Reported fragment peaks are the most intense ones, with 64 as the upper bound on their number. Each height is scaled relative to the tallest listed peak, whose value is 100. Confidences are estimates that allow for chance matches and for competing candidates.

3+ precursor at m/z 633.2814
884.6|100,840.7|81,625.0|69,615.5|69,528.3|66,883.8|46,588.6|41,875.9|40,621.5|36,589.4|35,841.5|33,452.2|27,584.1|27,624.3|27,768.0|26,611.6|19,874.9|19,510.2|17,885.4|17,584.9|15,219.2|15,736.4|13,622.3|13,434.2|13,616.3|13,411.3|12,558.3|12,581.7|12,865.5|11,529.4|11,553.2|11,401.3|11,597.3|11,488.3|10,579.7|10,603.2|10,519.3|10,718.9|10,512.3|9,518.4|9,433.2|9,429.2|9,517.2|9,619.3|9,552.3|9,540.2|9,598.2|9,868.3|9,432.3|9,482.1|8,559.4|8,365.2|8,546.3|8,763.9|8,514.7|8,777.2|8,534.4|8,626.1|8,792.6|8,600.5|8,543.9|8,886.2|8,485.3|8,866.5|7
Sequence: AKTC[Carbamidomethyl]VADESAENC[Carbamidomethyl]DKSL
Match confidence: high
Calculated monoisotopic mass: 1896.8193 Da | Explained intensity: 18% | Cleavages seen: 7 of 16 | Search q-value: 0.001 | From protein: Albumin (ALB, P02768) | Protein positions: 74-90 | Protein's organism: Homo sapiens | Precursor neutral mass: 1896.822 Da | Order not shown by the fragments: A1-E8, N12-C13, D14-K15
Labelled peaks:
219.2 y2
736.4 y6
865.5 y7
512.3 y9²⁺
482.1 b9²⁺
517.2 b10²⁺
718.9 b13²⁺
840.7 b15²⁺
883.8 b16²⁺
433.2 y7²⁺ or a4
866.5 y7 M+1

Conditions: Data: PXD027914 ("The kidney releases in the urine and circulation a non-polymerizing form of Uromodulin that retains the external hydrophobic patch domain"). The biological material was derived from Homo sapiens. Sample details: method: Orbitrap Fusion Lumos, chymotrypsin digest, CID. Proteolysis was carried out with chymotrypsin. The fragments were produced by CID. Fragments were measured at unit resolution, so match them within 0.5 m/z.